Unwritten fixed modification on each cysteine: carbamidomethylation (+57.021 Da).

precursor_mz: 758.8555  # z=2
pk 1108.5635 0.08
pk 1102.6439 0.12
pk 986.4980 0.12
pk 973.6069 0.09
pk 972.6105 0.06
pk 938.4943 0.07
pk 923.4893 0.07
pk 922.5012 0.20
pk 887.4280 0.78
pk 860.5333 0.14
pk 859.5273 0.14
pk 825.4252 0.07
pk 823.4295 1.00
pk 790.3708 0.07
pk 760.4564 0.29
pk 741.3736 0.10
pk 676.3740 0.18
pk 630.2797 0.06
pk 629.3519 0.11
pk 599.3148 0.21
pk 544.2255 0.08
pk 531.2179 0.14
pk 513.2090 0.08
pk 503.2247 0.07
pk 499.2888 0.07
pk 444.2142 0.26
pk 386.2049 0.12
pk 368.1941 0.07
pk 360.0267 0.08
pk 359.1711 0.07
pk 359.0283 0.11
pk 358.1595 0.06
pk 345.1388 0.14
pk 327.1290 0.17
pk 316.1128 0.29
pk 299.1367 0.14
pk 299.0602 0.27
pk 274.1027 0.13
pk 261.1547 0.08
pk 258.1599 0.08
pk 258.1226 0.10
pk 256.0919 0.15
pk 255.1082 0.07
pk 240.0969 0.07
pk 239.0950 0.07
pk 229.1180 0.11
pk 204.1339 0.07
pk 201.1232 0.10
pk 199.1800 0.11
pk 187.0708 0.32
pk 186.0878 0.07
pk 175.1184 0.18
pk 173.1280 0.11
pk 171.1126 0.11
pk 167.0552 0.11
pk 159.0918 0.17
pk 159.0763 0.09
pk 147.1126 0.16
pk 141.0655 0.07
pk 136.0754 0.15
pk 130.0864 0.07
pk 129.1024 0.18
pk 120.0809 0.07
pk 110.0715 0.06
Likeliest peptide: GDTAWVPPEM[Oxidation]IER
Confidence: highly likely
Could also be: none in contention
Modifications: oxidation on M10
Chemical formula: C66H101N17O22S
Precursor mass error: -4.2 ppm
Backbone bonds with an ion: 6 of 12
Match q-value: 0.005
Observed mass: 1515.696 Da
Explained peaks:
823.4295 → y(7)-CH4SO
887.4280 → y(7)
444.2142 → y(7)++
922.5012 → y(8)-CH4SO
175.1184 → y(1)
159.0918 → immonium W
327.1290 → b(4)-H2O
256.0919 → b(3)-H2O
345.1388 → b(4)
531.2179 → b(5)
274.1027 → b(3)
986.4980 → y(8)
513.2090 → b(5)-H2O
359.1711 → internal-TAW
503.2247 → a(5)
790.3708 → y(6)
630.2797 → b(6)

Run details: Proteins were cut into peptides with trypsin. The instrument in this experiment was Q Exactive; ions were fragmented by HCD.